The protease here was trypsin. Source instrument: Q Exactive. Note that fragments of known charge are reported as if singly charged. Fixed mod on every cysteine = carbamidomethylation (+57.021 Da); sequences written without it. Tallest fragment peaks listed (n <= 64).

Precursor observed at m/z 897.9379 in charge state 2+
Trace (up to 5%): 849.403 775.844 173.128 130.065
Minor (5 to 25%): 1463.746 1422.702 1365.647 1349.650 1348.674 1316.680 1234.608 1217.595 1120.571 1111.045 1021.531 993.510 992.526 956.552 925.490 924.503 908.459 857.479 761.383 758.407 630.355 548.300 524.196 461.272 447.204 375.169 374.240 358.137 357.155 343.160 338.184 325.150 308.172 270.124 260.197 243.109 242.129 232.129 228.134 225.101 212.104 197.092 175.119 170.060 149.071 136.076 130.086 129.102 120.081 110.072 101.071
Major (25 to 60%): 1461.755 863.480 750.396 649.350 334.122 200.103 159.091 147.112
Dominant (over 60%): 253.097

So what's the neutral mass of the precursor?
With 1.00728 as the proton mass, (m/z − 1.00728) × 2 = 1793.861 Da.

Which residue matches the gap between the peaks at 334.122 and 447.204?
Delta = 113.082; match: leucine or isoleucine (L/I) (residue mass 113.084).

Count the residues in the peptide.
The peptide has 15 residues.

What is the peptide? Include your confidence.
{"WM(ox)LNNQELTTSSNIK": 0.99}

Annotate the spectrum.
101.071	Imm-Q
129.102	y1-H2O
130.086	y1-NH3
147.112	y1
159.091	Imm-W
228.134	int(LN)
243.109	int(NQ)
260.197	y2
270.124	b2-CH4SO
334.122	b2
374.240	y3
375.169	int(M(ox)LN)
447.204	b3
461.272	y4
548.300	y5
649.350	y6
750.396	y7
863.480	y8
992.526	y9
1120.571	y10
1217.595	y11-NH3
1234.608	y11
1348.674	y12
1461.755	y13

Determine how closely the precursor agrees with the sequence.
Against the calculated m/z of 897.9382, the error is -0.3 ppm.